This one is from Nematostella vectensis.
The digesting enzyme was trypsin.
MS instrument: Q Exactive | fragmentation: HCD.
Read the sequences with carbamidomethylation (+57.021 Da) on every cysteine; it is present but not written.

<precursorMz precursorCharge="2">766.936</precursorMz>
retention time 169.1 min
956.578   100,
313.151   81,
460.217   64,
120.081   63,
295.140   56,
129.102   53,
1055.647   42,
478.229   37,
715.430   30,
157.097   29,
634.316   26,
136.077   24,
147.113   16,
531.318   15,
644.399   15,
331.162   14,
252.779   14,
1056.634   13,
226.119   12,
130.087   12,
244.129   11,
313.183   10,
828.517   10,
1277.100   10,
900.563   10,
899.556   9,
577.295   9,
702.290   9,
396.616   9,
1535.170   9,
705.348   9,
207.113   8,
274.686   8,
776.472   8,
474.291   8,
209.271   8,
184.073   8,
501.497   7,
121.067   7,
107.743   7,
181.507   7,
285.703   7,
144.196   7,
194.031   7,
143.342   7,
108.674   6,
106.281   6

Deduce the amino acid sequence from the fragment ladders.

Neutral mass 1531.857 Da (precursor m/z 766.936, 2+).

y ladder, starting at 19.018 for water plus a proton, read from the C-terminus:
y1 147.113: +128.095 = K
y ion 474.291: +327.178 = an unread stretch
y ion 531.318: +57.027 = G
y ion 644.399: +113.081 = L/I
y ion 715.430: +71.031 = A
y ion 828.517: +113.087 = L/I
y ion 899.556: +71.039 = A
y ion 956.578: +57.022 = G
y ion 1055.647: +99.069 = V
The gap from the last y ion to the whole peptide (MH+) is 477.22, which corresponds to an unread stretch

b-ion ladder, read starting at the N-terminus, from a single proton (1.007):
b ion 157.097: +156.090 = possibly R, or G + V (order not shown)
b ion 244.129: +87.032 = S
b ion 331.162: +87.033 = S
b ion 478.229: +147.067 = F
b ion 577.295: +99.066 = V
b ion 634.316: +57.021 = G
b ion 705.348: +71.032 = A

That gives [156.090]SSFVGALALG[327.178]K; these steps do not settle the rest. L = Leu or Ile.

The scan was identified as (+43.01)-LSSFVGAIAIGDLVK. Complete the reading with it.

- (+43.01)-L: calculated 156.090, observed 156.090
- DLV: calculated 327.179, observed 327.178
The peptide's calculated mass is 1531.861 Da.

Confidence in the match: high
Fragment assignments: 120.081 = immonium F, 129.102 = a1, 130.087 = y1-NH3, 147.113 = y1, 157.097 = b1, 226.119 = b2-H2O, 244.129 = b2, 313.151 = b3-H2O, 331.162 = b3, 460.217 = b4-H2O, 474.291 = y4, 478.229 = b4, 531.318 = y5, 577.295 = b5, 634.316 = b6, 644.399 = y6, 705.348 = b7, 715.430 = y7, 828.517 = y8, 899.556 = y9, 900.563 = y9 iso1, 956.578 = y10, 1055.647 = y11